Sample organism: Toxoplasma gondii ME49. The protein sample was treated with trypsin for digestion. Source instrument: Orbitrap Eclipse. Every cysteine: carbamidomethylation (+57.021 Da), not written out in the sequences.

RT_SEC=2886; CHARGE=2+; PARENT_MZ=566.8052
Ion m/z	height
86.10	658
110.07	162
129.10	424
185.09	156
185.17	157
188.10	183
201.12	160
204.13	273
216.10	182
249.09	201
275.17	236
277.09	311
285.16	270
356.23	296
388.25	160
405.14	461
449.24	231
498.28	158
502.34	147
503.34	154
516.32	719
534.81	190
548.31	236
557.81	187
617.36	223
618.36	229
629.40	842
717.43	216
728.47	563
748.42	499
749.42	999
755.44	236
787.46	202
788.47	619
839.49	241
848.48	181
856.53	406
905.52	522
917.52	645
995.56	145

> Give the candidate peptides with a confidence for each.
{"M[+15.9949]EQVLGALAGK": 0.99}

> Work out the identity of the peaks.
204.13 y2, 275.17 y3, 388.25 y4, 516.32 y6, 629.40 y7, 728.47 y8, 856.53 y9, 277.09 b2, 405.14 b3, 129.10 y1-H2O, 839.49 y9-NH3, 249.09 a2, 534.81 precursor-CH4SO++, 86.10 immonium L/I

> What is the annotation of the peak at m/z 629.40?
The peak at m/z 629.40 is assigned to y7, which represents the last 7 residues (LGALAGK), charge 1+.

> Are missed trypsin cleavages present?
Zero.

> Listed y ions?
y2, y3, y4, y6, y7, y8 and y9.